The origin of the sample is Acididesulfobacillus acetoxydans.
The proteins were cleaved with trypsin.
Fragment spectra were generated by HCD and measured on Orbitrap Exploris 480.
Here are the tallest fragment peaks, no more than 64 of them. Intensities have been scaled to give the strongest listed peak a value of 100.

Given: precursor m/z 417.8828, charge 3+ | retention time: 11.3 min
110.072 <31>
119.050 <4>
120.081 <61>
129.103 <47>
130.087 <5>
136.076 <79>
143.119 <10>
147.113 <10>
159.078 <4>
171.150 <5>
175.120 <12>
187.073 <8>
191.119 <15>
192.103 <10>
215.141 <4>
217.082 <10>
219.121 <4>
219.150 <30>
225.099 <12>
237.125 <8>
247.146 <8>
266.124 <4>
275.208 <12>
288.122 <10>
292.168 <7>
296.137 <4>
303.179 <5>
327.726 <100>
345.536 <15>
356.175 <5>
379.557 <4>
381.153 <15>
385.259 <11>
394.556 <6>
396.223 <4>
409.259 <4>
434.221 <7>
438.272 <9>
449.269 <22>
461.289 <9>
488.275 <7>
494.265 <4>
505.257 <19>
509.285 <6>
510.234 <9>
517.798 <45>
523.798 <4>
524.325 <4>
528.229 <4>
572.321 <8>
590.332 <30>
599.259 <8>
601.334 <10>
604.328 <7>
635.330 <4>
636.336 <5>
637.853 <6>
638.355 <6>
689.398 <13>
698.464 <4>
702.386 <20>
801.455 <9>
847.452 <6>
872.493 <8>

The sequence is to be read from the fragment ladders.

At charge 3+, a precursor m/z of 417.8828 gives a neutral mass of 1250.627 Da.

y series, read from the C-terminus, starting from water plus a proton (19.018):
y1 147.113: +128.095 = K
y2 275.208: +128.095 = K
y3 438.272: +163.064 = Y
y4 601.334: +163.062 = Y
y5 702.386: +101.052 = T
y6 801.455: +99.069 = V
y7 872.493: +71.038 = A
Last y -> MH+ (whole peptide): 379.14 = a stretch of undetermined residues

That gives {379.14}AVTYYKK; these steps do not settle the rest.

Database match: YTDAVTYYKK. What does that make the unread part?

379.14 = YTD (calculated 379.138)
The whole peptide comes to 1250.618 Da, against 1250.627 measured.

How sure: 0.99
Peak identities: 129.103 y1-H2O; 130.087 y1-NH3; 136.076 imm Y; 147.113 y1; 237.125 a2; 275.208 y2; 438.272 y3; 494.265 y8²⁺; 601.334 y4; 702.386 y5; 801.455 y6; 872.493 y7
Another precursor seems to contribute: SHAVDLAKDKVAMQR [z=4] - 175.120 y1; 225.099 b2; 296.137 b3; 303.179 y2; 434.221 y3; 505.257 y4; 510.234 b5; 604.328 y5; 847.452 y7